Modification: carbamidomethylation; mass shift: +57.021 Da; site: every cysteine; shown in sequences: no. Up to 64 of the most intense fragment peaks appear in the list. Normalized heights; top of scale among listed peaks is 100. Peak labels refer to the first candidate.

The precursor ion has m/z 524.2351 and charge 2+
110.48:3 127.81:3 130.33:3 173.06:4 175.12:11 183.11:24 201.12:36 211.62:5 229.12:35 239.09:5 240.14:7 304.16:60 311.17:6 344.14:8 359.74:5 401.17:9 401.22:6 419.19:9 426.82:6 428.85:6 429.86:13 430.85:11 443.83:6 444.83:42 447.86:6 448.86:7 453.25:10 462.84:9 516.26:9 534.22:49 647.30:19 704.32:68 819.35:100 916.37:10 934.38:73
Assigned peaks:
819.35: y7+
934.38: y8+
704.32: y6+
304.16: y2+
534.22: y4+
201.12: a2+
229.12: b2+
647.30: y5+
175.12: y1+
916.37: y8-H2O+
401.17: b4+
419.19: y3+
344.14: b3+
173.06: internal-DG
Peptide call: LDDGIDDER (very high, 99%)
Mods: none | Formula: C41H66N12O20 | Monoisotopic mass: 1046.4516 Da | Error: +3.8 ppm | Bonds covered: 8 of 8 | Precursor neutral mass: 1046.456 Da

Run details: Material from Homo sapiens was analysed. Fragmented using HCD.